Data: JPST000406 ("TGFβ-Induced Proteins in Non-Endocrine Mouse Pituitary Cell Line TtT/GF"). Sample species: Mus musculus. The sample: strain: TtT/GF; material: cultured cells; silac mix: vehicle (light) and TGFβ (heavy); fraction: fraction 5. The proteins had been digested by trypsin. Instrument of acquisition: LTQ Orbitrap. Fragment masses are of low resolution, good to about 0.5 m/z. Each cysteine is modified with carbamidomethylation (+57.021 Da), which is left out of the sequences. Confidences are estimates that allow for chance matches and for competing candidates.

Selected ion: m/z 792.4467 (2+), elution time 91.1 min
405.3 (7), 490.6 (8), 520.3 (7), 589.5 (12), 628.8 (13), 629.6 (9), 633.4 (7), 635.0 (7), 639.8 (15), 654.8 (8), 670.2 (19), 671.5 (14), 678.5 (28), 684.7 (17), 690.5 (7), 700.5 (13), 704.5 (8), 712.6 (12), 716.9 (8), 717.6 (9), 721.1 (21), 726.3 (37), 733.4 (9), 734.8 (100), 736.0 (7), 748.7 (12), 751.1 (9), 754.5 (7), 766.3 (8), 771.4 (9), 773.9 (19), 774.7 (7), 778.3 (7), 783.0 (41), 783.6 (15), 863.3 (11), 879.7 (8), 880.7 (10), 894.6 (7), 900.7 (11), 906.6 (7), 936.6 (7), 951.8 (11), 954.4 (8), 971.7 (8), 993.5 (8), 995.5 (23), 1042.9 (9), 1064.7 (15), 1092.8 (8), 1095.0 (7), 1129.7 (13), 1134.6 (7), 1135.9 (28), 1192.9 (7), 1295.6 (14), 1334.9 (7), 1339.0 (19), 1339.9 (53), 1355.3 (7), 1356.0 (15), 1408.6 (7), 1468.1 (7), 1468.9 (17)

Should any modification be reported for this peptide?
Yes, namely a heavy SILAC label on K2.

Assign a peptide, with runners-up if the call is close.
LK(+6)EIVTNFLAGFEP (99%)

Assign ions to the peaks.
ion	m/z
y5	520.3
b5	589.5
y6	633.4
b6	690.5
b13 2+	734.8
precursor-H2O 2+	783.0
y8	894.6
y9	995.5
b9	1064.7
b10	1135.9
b11	1192.9
b12	1339.9
b13	1468.9

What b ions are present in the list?
b5, b6, b9, b10, b11, b12 and b13.

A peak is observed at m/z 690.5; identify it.
m/z 690.5 is b6: the first 6 residues (LKEIVT), charge 1+.

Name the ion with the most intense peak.
That's b13 2+ at m/z 734.8, in other words the first 13 residues (LKEIVTNFLAGFE), charge 2+.

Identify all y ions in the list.
y5, y6, y8 and y9.